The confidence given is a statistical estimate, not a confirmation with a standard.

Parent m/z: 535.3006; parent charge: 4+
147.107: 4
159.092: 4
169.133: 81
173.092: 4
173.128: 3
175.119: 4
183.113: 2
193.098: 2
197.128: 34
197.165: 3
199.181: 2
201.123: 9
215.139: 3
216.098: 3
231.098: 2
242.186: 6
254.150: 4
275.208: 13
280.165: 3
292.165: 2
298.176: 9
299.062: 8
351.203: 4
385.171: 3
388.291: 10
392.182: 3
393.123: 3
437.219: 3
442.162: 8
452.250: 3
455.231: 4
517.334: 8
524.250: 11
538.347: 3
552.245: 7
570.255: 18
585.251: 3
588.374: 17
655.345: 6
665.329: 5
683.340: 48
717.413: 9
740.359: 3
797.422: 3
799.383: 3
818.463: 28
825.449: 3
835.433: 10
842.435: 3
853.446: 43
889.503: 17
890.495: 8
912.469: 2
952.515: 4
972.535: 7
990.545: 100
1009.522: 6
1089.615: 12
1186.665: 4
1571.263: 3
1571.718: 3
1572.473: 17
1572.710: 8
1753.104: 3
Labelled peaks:
169.133  int VP-CO
173.092  int TA
173.128  int VT-CO
183.113  int VT-H2O
197.128  int VP
201.123  int VT
231.098  int TE
242.186  int IK
254.150  int GVP
275.208  y2
280.165  int PVT-H2O
292.165  b2
298.176  int PVT
388.291  y3
392.182  int YDL
437.219  b3-H2O
442.162  int YYD
455.231  b3
517.334  y4
552.245  b4-H2O
570.255  b4
588.374  y5
655.345  a5
665.329  b5-H2O
683.340  b5
717.413  y6
818.463  y7
825.449  a7
835.433  b7-H2O
853.446  b7
889.503  y8
952.515  b8
972.535  y9-H2O
990.545  y9
1089.615  y10
1186.665  y11
Proposed peptide: KYYDLLGVPVTATEAEIKK [high]
Calculated monoisotopic mass: 2137.1671 Da; Matched intensity: 81%; Bond coverage: 15 of 18; Taxon: Schistosoma mansoni; Neutral mass: 2137.173 Da; Stretches of unproven order: K1-Y2, L6-G7

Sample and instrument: The sample was prepared from Schistosoma mansoni. The proteins were cleaved with trypsin.